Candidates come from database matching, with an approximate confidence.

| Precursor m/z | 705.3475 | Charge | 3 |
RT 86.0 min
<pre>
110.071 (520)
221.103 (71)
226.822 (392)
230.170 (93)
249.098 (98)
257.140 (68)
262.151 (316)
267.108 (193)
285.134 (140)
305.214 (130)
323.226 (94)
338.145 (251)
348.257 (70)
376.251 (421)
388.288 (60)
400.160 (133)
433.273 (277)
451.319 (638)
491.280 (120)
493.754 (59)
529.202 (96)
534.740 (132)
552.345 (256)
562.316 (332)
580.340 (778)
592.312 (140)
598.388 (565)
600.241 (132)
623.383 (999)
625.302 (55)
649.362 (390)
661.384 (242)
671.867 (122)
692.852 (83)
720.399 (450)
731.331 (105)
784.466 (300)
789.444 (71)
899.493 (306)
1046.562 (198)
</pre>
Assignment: (tmtpro)-AGFC(triox)AEHFDWFK(tmtpro), probability 90%
Modifications: a TMTpro tag on the N-terminus, trioxidation on C4 and a TMTpro tag on K12
Elemental formula: C86[13C]14H138N18[15N]4O26S
Calculated mass: 2113.0224 Da
Error: -0.8 ppm
Matched intensity: 59%
Bonds covered: 10 of 11
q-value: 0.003
From protein: Uncharacterized protein (Bd1970, Q6MLN7)
Position in protein: 66-77
Species: Bdellovibrio bacteriovorus
Residues the ladder does not order: A5-E6
Identified fragments: 110.071 immonium H, 249.098 internal EH-H2O, 257.140 internal HF-CO, 267.108 internal EH, 285.134 internal HF, 305.214 intact tag, 338.145 internal AEH, 348.257 a1, 376.251 b1, 400.160 internal HFD, 433.273 b2, 451.319 y1, 529.202 internal EHFD, 534.740 b7++, 552.345 a3, 580.340 b3, 592.312 y6++, 598.388 y2, 731.331 b4, 784.466 y3, 899.493 y4, 1046.562 y5

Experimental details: Digestion of the proteins employed trypsin. The spectra were recorded on Orbitrap Fusion Lumos.